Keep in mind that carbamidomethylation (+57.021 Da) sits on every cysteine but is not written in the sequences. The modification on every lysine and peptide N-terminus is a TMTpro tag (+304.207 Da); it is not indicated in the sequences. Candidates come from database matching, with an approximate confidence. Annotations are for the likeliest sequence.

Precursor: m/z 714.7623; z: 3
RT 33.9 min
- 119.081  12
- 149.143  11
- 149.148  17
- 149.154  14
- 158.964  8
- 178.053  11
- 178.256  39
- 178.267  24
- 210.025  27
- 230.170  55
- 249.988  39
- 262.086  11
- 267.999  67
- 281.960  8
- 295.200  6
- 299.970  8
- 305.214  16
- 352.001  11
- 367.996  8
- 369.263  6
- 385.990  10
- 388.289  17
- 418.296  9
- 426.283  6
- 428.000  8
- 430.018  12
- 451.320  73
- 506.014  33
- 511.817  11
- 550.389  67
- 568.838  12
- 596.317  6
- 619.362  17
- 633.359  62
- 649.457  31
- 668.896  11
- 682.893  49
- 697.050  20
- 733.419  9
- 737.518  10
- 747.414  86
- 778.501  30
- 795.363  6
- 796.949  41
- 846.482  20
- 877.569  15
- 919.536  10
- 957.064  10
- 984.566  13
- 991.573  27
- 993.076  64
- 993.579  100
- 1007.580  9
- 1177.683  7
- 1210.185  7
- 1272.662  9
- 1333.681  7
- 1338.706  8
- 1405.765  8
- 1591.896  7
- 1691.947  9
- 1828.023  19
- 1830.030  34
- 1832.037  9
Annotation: 451.320 y1+ +K; 550.389 y2+ +V; 649.457 y3+ +V; 778.501 y4+ +E; 877.569 y5+ +V; 1177.683 y9+; 1405.765 y11+ +NN; 737.518 b1+ +K; 369.263 b1++; 426.283 b2++ +N; 511.817 b4++ +NG; 568.838 b6++ +GG; 633.359 b7++ +E; 682.893 b8++ +V; 747.414 b9++ +E; 796.949 b10++ +V; 1691.947 b11+ +V; 846.482 b11++; 305.214 cleaved tag
Best hit: KNNGGGEVEVVK - 0.99
Mods: only the fixed ones
Formula: C75[13C]21H163N19[15N]6O28
Monoisotopic mass: 2141.2626 Da
Error: +1.2 ppm
From protein: N-myc-interactor (Nmi, O35309)
Location: 284-295
Species: Mus musculus
Observed mass: 2141.265 Da
Order not fixed by the main ion series: none

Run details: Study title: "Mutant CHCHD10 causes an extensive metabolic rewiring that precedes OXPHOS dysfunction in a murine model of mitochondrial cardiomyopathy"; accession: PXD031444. The sample analysed here came from Mus musculus. Protein cleavage by trypsin. Acquired on Orbitrap Fusion Lumos with HCD.